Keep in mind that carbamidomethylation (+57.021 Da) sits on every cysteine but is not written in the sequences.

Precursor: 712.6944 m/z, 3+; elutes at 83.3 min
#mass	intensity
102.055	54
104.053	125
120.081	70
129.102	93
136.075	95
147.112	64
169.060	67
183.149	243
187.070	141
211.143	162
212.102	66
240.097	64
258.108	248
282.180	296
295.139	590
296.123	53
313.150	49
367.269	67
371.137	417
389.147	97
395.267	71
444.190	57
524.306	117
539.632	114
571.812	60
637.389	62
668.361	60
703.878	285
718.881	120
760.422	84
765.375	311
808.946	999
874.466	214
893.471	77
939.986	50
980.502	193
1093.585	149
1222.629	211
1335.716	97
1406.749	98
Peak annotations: a1 102.055, imm M 104.053, imm F 120.081, y1-H2O 129.102, y1 147.112, b2-H2O 169.060, int(PI-CO) 183.149, b2 187.070, int(PI) 211.143, b3-H2O 240.097, b3 258.108, int(PIA) 282.180, b4-H2O 371.137, b4 389.147, int(PIAI) 395.267, int(PIAIE) 524.306, int(PIAIEL) 637.389, y12^2 668.361, y13^2 703.878, y14^2 760.422, y7 765.375, y15^2 808.946, y16^2 874.466, y8 893.471, y17^2 939.986, y9 980.502, y10 1093.585, y11 1222.629, y12 1335.716, y13 1406.749
Hits:
1. EGAMMPIAIELSKPEGSTFK (0.99)
Modified residues: none; Mass error: -1.4 ppm; Explained intensity: 80%; Cleavages seen: 13 of 19; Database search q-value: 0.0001; Order not fixed by the main ion series: E1-G2, P14-F19

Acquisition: Origin (species): Marchantia polymorpha. Experimental condition: run type: fraction series; material: thallus with rhizoids; pooled conditions: Tak-1, Tak-2, Mpfer-1, Mpmri-1; extract: strong cation exchange fractionation; fraction: SCX fraction 7. The digest was prepared with trypsin. Mass spectrometer: Q Exactive Plus. Fragmentation method: HCD.